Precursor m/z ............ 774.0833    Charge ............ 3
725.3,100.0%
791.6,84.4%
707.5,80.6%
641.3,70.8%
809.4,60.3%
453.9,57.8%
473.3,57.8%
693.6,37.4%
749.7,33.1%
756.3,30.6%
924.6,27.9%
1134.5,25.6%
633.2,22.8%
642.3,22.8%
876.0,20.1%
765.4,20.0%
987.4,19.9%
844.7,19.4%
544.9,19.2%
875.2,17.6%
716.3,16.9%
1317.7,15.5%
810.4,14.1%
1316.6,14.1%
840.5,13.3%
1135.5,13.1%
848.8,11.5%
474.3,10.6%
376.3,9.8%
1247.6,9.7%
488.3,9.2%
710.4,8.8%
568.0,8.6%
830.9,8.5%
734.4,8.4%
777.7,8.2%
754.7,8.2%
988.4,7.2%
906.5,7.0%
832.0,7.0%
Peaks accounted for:
376.3 → y1 +K(tmt)
473.3 → y2 +P
641.3 → y4 +PA
809.4 → y6 +PA
906.5 → y7 +P
453.9 → y7++
844.7 → y14++
633.2 → b4
987.4 → b8
1134.5 → b9 +F
568.0 → b9++
1247.6 → b10 +L
756.3 → b12++ +S(ph)P
840.5 → b14++ +PA
924.6 → b16++ +PA
488.3 → y8-H3PO4++
544.9 → y9-H3PO4++
791.6 → b14-H3PO4++
875.2 → b16-H3PO4++
707.5 → b11++ or b12-H3PO4++
1316.6 → b11-H3PO4 or y10-NH3
474.3 → y2 13C
642.3 → y4 13C
810.4 → y6 13C
988.4 → b8 13C
1135.5 → b9 13C
First choice: (tmt)-QSSTPGSLFLS(ph)PPAPAPK(tmt)
Confidence in the match: 99%
Molecular formula: C97[13C]8H169N22[15N]2O32P | Backbone bonds with an ion: 9 of 17 | Protein match: Serine/threonine-protein kinase WNK1 (WNK1, Q9H4A3) | Protein positions: 9-26 | Taxon: Homo sapiens | Observed mass: 2319.228 Da

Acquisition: Organism(s): Homo sapiens. Sample conditions: strain: HEK293T; material: cells; extract: phosphopeptide enrichment (Fe-NTA); fraction: 1. Protein cleavage by trypsin. Fragmentation was carried out by CID, with Orbitrap Fusion Lumos as the instrument. Fragment m/z values are accurate only to about 0.5.